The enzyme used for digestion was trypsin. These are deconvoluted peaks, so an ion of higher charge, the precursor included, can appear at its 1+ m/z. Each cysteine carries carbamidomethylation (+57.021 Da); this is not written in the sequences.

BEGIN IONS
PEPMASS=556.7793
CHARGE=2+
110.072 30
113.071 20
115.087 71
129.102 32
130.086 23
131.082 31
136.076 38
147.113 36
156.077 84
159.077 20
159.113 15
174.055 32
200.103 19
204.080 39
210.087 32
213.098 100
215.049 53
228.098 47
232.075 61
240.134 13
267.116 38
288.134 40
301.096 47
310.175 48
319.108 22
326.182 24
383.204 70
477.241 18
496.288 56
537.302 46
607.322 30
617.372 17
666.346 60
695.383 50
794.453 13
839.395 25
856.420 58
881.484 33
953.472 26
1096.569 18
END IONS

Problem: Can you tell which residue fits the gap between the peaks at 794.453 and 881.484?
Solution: The spacing of 87.031 matches serine (S), whose residue mass is 87.032.

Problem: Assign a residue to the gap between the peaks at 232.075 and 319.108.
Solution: The separation is 87.033, consistent with serine (S) at residue mass 87.032.

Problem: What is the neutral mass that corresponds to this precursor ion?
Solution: Multiplying (m/z − 1.00728) by 2 gives a neutral mass of 1111.544 Da.

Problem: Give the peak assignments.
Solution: 156.077: y(1) +H; 213.098: y(2) +G; 326.182: y(3) +L; 383.204: y(4) +G; 496.288: y(5) +L; 695.383: y(7) +AQ; 794.453: y(8) +V; 881.484: y(9) +S; 232.075: b(2) +AC; 319.108: b(3) +S; 607.322: y(6)-NH3; 301.096: b(3)-H2O; 204.080: a(2); 200.103: AQ internal; 110.072: imm H

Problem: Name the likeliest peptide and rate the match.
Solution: ACSVAQLGLGH [0.99]

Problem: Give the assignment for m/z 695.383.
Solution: The m/z 695.383 peak is y(7), meaning the last 7 residues (AQLGLGH), charge 1+.

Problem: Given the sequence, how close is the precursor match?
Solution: Calc. m/z 556.7795, error -0.3 ppm.

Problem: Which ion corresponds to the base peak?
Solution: It is y(2) at m/z 213.098: the last 2 residues (GH), charge 1+.

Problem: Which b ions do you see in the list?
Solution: b2 and b3.